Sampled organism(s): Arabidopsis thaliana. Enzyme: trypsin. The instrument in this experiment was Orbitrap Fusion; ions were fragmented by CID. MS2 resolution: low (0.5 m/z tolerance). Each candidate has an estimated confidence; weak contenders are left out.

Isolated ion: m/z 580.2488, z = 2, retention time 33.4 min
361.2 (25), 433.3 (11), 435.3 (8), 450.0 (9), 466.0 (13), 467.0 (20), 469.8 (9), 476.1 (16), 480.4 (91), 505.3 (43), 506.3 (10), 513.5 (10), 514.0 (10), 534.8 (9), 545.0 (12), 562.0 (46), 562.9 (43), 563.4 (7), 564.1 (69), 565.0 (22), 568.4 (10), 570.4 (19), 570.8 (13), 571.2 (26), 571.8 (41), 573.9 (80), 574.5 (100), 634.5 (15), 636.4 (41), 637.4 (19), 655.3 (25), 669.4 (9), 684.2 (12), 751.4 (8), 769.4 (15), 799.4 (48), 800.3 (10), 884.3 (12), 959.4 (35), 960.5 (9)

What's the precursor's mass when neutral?
1158.483 Da, found by subtracting 1.00728 from the m/z and multiplying the difference by 2.

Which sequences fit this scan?
SLC(cam)YMGGDTR
Confidence in the match: 0.99
Other candidates: -

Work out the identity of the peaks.
- y8(2+), 480.4
- y7, 799.4
- y5, 505.3
- y6, 636.4
- y8, 959.4
- prec-18(2+), 571.2
- b3, 361.2
- b5, 655.3
- y6+i, 637.4
- b7, 769.4
- b8, 884.3
- y7+i, 800.3
- y8+i, 960.5
- b7-18, 751.4